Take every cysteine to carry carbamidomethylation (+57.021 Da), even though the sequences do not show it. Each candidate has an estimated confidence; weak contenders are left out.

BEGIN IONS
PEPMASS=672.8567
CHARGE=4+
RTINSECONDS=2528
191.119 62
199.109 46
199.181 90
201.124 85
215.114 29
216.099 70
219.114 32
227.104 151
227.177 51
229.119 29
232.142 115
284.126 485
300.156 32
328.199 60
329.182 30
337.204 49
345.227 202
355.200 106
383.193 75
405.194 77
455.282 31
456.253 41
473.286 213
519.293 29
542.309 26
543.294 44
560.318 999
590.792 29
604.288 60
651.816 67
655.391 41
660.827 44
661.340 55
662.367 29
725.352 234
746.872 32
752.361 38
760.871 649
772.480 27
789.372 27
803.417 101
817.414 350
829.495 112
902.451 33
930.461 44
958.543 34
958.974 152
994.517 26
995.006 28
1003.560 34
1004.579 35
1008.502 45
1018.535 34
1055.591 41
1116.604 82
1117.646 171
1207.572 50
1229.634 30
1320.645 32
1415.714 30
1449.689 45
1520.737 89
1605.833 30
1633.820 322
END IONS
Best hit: AFWLDVSHNHLEALPEGVLSQLGR
Assignment confidence: 0.99
Modified residues: none
Error: +5.8 ppm
Intensity explained: 81%
Protein match: Insulin-like growth factor-binding protein complex acid labile subunit (IGFALS, A0A3Q2LBE4)
Protein's organism: Equus caballus
Observed mass: 2687.398 Da
Stretches of unproven order: A1-F2, L4-H10, G23-R24
Peak identities:
191.119: a2
199.109: int PE-CO
201.124: int LS
215.114: y2-NH3
216.099: int SQ
219.114: b2
227.104: int PE
229.119: int LD
232.142: y2
284.126: int PEG
328.199: y3-NH3
329.182: int LSQ
337.204: y6²⁺
345.227: y3
383.193: int PEGV
405.194: b3
473.286: y4
519.293: y10-H2O²⁺
542.309: y5-H2O
543.294: y5-NH3
560.318: y5
604.288: b10²⁺
655.391: y6-H2O
660.827: b11²⁺
725.352: b12²⁺
752.361: b13-NH3²⁺
760.871: b13²⁺
817.414: b14²⁺
829.495: y8
930.461: b16²⁺
958.543: y9
958.974: b17²⁺
1008.502: b18²⁺
1055.591: y10
1207.572: b10
1320.645: b11
1449.689: b12
1520.737: b13
1605.833: a14
1633.820: b14

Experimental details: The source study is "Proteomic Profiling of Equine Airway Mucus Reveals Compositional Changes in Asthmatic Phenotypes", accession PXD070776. The sample derives from Equus caballus. Sample conditions: material: airway mucus from bronchoalveolar lavage fluid; extract: Alcian Blue precipitated mucus pellet, FASP tryptic digest. Proteolytic enzyme: trypsin. The measurements used Q Exactive HF as the mass spectrometer and HCD for fragmentation.